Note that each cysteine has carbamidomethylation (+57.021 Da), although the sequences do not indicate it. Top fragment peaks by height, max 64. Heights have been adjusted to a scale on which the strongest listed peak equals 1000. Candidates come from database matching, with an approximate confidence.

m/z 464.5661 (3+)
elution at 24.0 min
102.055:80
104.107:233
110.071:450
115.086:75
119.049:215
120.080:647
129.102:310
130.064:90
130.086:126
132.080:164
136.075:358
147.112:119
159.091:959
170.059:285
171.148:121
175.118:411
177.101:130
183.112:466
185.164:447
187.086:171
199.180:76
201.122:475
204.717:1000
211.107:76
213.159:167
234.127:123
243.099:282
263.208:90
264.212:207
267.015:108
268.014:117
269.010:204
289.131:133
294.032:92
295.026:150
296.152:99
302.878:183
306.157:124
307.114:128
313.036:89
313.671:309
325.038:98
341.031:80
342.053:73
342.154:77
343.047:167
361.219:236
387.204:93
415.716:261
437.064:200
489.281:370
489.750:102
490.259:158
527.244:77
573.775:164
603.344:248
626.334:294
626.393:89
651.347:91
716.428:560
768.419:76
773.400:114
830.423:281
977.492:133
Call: EVWFGFHQSVR - 99%
Mods: none | Calculated monoisotopic mass: 1390.6782 Da | Precursor mass error: -1.3 ppm | Matched intensity: 38% | Cleavages seen: 7 of 10 | Neutral mass: 1390.676 Da | Order taken from the database: E1-W3, S9-V10
Fragment annotation: 102.055 a1, 110.071 immonium H, 120.080 immonium F, 159.091 immonium W, 175.118 y1, 201.122 a2, 211.107 b2-H2O, 313.671 y5^2, 342.154 internal-GFH, 361.219 y3, 387.204 y6^2, 415.716 y7^2, 489.281 y4, 573.775 y9-NH3^2, 626.334 y5, 773.400 y6, 830.423 y7, 977.492 y8

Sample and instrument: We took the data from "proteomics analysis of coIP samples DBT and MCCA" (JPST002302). Sample origin: Mus musculus. Co-immunoprecipitation proteomics from mouse hearts to examine interaction partners of BCKDH complex component DBT and of MCCA in wild type versus mitolnc-deficient mice. Specific antibody pull-downs are compared with IgG control pull-downs, with three biological replicates per group, each analysed as several runs. Recorded for this sample: treatment: anti-DBT antibody pull-down. Proteins were proteolysed with trypsin. MS2 spectra: HCD, acquired on Q Exactive.